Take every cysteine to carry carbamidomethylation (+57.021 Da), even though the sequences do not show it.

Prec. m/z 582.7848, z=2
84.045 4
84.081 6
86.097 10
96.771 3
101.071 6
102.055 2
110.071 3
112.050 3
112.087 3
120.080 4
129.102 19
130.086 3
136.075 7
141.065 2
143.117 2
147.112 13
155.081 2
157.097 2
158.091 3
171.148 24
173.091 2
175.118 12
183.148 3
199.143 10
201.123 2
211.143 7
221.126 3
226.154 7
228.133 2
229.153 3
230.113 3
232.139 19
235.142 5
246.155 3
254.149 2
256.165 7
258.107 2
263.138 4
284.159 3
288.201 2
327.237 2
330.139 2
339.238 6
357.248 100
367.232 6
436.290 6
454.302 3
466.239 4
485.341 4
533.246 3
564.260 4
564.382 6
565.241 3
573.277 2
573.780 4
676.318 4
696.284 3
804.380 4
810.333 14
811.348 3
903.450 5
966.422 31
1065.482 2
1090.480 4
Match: VVGVNDDQYR
Conf.: confident
Next best: none
Modified residues: none
Precursor mass error: -1.8 ppm
Matched intensity: 30%
Observed mass: 1163.555 Da
Peptide ends: one end was not made by the enzyme
Order not fixed by the main ion series: Q8-Y9
Ions assigned: 84.045 (imm(Q-NH3)) | 101.071 (imm(Q)) | 112.087 (imm(R-NH3)) | 136.075 (imm(Y)) | 158.091 (y_1-NH3) | 171.148 (a_2) | 175.118 (y_1) | 199.143 (b_2) | 256.165 (b_3) | 466.239 (y_3) | 533.246 (y_9(2+)) | 573.780 (p-H2O(2+)) | 696.284 (y_5) | 810.333 (y_6) | 966.422 (y_8) | 1065.482 (y_9)

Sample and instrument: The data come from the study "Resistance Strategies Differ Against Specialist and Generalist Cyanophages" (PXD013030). The sample: organism: Synechococcus; treatment: cyanophage infection. Peptides were generated by digestion with trypsin. Run on Q Exactive, fragmented with HCD.